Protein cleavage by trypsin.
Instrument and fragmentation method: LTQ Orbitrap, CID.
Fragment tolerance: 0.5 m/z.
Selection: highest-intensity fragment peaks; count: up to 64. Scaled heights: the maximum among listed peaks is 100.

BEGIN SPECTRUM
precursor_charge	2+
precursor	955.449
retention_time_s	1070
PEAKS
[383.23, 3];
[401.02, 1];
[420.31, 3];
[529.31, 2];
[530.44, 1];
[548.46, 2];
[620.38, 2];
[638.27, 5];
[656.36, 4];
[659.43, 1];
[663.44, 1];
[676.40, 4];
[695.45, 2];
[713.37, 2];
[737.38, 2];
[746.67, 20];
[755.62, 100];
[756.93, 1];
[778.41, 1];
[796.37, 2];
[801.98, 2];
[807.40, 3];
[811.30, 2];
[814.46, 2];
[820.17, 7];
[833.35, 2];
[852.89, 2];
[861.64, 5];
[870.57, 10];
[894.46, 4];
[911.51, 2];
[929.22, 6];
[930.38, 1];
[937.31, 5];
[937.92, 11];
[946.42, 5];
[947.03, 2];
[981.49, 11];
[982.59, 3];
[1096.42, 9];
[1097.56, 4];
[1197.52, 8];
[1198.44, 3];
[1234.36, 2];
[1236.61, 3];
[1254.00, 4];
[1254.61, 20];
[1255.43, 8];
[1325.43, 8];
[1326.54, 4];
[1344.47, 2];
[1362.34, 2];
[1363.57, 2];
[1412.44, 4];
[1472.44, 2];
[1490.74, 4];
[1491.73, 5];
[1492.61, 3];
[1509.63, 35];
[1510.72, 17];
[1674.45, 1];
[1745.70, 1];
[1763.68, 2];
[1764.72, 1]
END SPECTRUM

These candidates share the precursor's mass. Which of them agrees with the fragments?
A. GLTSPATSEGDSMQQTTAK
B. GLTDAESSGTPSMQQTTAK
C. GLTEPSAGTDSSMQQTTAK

C, i.e. GLTEPSAGTDSSMQQTTAK.

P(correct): 99%
Peak assignments:
b4-H2O 383.23
y4 420.31
y5 548.46
b7-H2O 638.27
b7 656.36
y6 676.40
y15-H2O^2 746.67
y15^2 755.62
y7 807.40
b9 814.46
y16^2 820.17
y17^2 870.57
y8 894.46
b10-H2O 911.51
b10 929.22
b10 isotope 930.38
precursor-H2O^2 946.42
y9 981.49
y9 isotope 982.59
y10 1096.42
y10 isotope 1097.56
y11 1197.52
y11 isotope 1198.44
y12-H2O 1236.61
y12 1254.61
y12 isotope 1255.43
y13 1325.43
y13 isotope 1326.54
b14-H2O 1344.47
y14 1412.44
b15 1490.74
y15-H2O 1491.73
y15 1509.63
y15 isotope 1510.72